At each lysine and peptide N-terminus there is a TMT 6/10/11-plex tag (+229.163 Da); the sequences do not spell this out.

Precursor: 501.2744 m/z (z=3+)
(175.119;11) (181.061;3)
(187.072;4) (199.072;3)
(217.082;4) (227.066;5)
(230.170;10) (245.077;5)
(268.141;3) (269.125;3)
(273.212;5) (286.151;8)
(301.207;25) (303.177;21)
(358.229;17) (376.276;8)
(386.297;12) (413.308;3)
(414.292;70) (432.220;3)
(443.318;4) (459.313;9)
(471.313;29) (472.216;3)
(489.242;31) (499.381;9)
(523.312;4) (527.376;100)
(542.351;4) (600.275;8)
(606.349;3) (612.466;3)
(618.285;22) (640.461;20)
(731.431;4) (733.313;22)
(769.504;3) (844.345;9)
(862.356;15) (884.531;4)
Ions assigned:
y1: 175.119
int EG: 187.072
int ED-CO: 217.082
int ED-H2O: 227.066
whole tag: 230.170
int ED: 245.077
a1: 273.212
y2-NH3: 286.151
b1: 301.207
y2: 303.177
a2: 386.297
b2: 414.292
y3: 432.220
y4-NH3: 472.216
y4: 489.242
a3: 499.381
b3: 527.376
y5-H2O: 600.275
a4: 612.466
y5: 618.285
b4: 640.461
y6: 733.313
b5: 769.504
y7-H2O: 844.345
y7: 862.356
b6: 884.531
Suggested sequence: AILIEDEGEQR
Chance of being right: 99%
Monoisotopic mass: 1500.7987 Da | Mass error: +1.8 ppm | Matched intensity: 81% | Bonds covered: 10 of 10 | Protein: Acetyl-CoA carboxylase, isoform A (Acc, A1Z784) | Position in protein: 1900-1910 | Observed mass: 1500.801 Da

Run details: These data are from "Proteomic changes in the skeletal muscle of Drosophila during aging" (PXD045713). Sample from Drosophila melanogaster. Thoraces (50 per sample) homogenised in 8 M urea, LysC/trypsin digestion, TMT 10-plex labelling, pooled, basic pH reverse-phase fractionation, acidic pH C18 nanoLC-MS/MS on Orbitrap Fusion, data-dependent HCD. Protease: trypsin. The peptide ions were fragmented by HCD; the mass spectrometer was Orbitrap Fusion.